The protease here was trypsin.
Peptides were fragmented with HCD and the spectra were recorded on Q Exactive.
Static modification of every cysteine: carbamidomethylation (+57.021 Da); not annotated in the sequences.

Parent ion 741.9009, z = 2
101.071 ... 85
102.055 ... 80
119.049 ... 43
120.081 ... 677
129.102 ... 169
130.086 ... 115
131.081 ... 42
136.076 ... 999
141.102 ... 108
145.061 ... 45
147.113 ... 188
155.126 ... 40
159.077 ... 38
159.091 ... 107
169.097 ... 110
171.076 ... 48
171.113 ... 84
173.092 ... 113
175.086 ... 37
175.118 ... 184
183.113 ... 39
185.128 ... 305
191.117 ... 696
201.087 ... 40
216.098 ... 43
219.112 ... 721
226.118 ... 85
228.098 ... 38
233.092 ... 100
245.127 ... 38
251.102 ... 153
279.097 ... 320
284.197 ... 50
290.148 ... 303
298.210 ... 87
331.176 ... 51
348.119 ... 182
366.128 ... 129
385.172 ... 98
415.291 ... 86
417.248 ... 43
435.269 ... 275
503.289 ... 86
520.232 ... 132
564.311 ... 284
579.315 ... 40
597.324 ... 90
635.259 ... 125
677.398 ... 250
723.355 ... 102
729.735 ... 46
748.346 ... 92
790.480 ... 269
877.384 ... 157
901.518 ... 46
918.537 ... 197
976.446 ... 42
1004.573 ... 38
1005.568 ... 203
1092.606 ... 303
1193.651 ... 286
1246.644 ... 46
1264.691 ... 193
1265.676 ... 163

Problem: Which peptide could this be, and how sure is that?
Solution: {"AFATSSQLIEHIR[Label:13C(6)15N(4)]": 0.99}

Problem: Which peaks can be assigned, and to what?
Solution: y1 +R[Label:13C(6)15N(4)] = 185.13; y2 +I = 298.21; y3 +H = 435.27; y4 +E = 564.31; y5 +I = 677.40; y6 +L = 790.48; y7 +Q = 918.54; y8 +S = 1005.57; y8(2+) = 503.29; y9 +S = 1092.61; y10 +T = 1193.65; y10(2+) = 597.32; y11 +A = 1264.69; b2 +AF = 219.11; b3 +A = 290.15; y7-NH3 = 901.52; a2 = 191.12; internal AT = 173.09; internal SQ = 216.10; Q immonium = 101.07; E immonium = 102.06; F immonium = 120.08

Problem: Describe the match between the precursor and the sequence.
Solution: A theoretical m/z of 741.9006 puts the error at +0.4 ppm.

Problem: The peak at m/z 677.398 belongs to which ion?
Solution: m/z 677.398 is labelled y5, which refers to the last 5 residues (IEHIR), charge 1+.